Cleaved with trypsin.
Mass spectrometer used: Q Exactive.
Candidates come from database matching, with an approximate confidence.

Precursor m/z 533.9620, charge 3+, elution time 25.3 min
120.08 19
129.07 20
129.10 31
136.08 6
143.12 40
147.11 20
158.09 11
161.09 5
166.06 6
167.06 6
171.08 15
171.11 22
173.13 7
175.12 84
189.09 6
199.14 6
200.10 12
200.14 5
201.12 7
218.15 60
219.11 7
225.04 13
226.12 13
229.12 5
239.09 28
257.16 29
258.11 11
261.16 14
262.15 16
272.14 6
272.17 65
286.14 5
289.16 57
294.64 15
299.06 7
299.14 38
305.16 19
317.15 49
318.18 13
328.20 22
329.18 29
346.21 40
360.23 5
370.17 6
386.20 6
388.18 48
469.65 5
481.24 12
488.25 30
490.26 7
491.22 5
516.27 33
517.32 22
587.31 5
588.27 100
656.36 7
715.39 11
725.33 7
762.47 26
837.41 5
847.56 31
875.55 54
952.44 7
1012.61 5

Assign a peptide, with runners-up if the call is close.
- VAPRPGLALHPSDNR (near certain)

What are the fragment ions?
a(2) (143.12) | y(1)-NH3 (158.09) | b(2) (171.11) | y(1) (175.12) | b(5)²⁺ (261.16) | y(2) (289.16) | y(5)²⁺ (294.64) | y(4) (491.22) | y(5) (588.27) | b(13)²⁺ (656.36) | y(13)²⁺ (715.39) | y(6) (725.33) | b(8) (762.47) | a(9) (847.56) | b(9) (875.55) | b(10) (1012.61)